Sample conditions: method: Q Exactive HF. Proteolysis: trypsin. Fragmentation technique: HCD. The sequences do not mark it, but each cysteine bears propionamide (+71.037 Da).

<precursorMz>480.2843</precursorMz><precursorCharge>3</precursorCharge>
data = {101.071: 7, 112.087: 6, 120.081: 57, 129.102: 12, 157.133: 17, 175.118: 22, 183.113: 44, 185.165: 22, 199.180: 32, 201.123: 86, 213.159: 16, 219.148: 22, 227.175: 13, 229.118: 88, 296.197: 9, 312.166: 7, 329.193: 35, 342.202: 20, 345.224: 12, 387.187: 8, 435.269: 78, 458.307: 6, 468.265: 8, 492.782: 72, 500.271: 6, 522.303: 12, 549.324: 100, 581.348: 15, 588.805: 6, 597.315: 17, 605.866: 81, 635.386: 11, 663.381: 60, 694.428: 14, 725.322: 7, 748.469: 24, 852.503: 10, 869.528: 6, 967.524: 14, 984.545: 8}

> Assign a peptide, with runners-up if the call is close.
LDILDSALLRPGR, 99%

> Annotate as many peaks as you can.
549.324 = y(10) 2+, 229.118 = b(2), 201.123 = a(2), 605.866 = y(11) 2+, 435.269 = y(8) 2+, 492.782 = y(9) 2+, 663.381 = y(12) 2+, 329.193 = y(3), 199.180 = IL-CO internal, 175.118 = y(1), 342.202 = b(3), 581.348 = y(5)-NH3, 967.524 = y(9)-NH3, 694.428 = y(6)-NH3, 227.175 = IL internal, 852.503 = y(8)-NH3, 468.265 = y(4)-NH3, 387.187 = LDSA internal, 312.166 = y(3)-NH3, 112.087 = immonium R-NH3, 869.528 = y(8)

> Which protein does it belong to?
AAA ATPase AAA+ lid domain-containing protein (PANT1444_LOCUS8049, A0A7S0HIR7, Phaeocystis antarctica), residues 29 to 41.

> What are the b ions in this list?
b2 and b3.

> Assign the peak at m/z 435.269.
mz=435.269; ion=y(8) 2+; description=the last 8 residues (SALLRPGR), charge 2+

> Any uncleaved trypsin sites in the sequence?
None were missed.